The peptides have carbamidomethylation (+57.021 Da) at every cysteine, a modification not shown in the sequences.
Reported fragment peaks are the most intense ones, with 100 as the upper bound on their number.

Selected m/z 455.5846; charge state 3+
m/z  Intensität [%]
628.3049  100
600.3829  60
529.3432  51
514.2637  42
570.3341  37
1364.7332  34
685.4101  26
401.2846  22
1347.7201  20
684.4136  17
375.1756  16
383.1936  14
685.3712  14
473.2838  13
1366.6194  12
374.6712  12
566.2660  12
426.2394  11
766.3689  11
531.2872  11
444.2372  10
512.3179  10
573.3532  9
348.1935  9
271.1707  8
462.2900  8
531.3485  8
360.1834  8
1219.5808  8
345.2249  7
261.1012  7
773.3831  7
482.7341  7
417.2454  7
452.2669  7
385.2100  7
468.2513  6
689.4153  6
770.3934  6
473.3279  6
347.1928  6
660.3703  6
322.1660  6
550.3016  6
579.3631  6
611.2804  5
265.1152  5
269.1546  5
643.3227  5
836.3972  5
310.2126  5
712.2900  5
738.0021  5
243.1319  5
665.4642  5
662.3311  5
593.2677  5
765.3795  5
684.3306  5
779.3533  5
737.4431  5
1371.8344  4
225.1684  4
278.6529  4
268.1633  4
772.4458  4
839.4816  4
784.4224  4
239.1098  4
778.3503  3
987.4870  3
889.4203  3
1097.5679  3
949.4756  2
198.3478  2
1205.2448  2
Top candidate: RLEN[+0.9840]NHAQLLR
Probability: 95%
Share of listed intensity explained: 43%
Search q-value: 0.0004
Precursor neutral mass: 1363.732 Da
Order not fixed by the main ion series: R1-N4, L9-R11
Fragment annotation: 374.6712 [b6-NH3(2+)], 401.2846 [y3], 426.2394 [y7(2+)], 482.7341 [b8(2+)], 512.3179 [y4-NH3], 514.2637 [b4], 529.3432 [y4], 600.3829 [y5], 611.2804 [b5-NH3], 628.3049 [b5], 737.4431 [y6], 836.3972 [b7], 949.4756 [y8-NH3], 1364.7332 [parent]

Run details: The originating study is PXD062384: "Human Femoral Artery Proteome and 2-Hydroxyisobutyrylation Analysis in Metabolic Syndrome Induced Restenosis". Organism of origin: Homo sapiens. Proteins were cut into peptides with trypsin. Instrument: timsTOF Pro. Charge deconvolution was applied to those fragments whose charge was readable.